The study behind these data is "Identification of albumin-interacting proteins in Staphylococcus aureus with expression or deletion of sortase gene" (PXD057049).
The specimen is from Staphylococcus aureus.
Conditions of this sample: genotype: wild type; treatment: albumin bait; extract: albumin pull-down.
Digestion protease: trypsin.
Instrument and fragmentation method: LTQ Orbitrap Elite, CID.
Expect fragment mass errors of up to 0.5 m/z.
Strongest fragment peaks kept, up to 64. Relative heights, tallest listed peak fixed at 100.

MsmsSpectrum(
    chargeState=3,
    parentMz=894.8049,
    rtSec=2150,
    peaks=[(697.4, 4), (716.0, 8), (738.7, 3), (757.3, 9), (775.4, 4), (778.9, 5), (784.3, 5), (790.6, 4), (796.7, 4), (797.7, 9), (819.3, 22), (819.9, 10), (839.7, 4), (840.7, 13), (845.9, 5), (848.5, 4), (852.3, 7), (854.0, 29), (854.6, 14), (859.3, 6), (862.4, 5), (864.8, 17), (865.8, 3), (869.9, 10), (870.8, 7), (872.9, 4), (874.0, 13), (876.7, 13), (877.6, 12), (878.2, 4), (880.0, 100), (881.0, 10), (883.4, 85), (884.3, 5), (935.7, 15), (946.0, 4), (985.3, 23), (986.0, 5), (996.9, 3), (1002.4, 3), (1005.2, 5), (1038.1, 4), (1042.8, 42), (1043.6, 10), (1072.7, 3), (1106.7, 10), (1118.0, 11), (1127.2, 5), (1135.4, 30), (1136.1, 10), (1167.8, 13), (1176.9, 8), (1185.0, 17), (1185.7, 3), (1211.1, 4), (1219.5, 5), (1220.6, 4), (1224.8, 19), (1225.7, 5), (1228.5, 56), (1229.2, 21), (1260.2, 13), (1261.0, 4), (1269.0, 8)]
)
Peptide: QVSVGKDVYLYGTINNRTGWVNAK
Probability: 99%
PTMs: none; Share of listed intensity explained: 36%; Bond coverage: 13 of 23; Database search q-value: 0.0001; Observed mass: 2681.393 Da; Residues the ladder does not order: Q1-V2, G12-N16, G19-K24
Annotation: y7 = 775.4, y13++ = 716.0, y14++ +Y = 797.7, y15++ +L = 854.0, y16++ +Y = 935.7, y17++ +V = 985.3, y18++ +D = 1042.8, y19++ +K = 1106.7, y20++ +G = 1135.4, y21++ +V = 1185.0, y22++ +S = 1228.5, b16++ = 876.7, b18++ +RT = 1005.2, y20+++ or y7-H2O = 757.3, y22+++ or b15++ = 819.3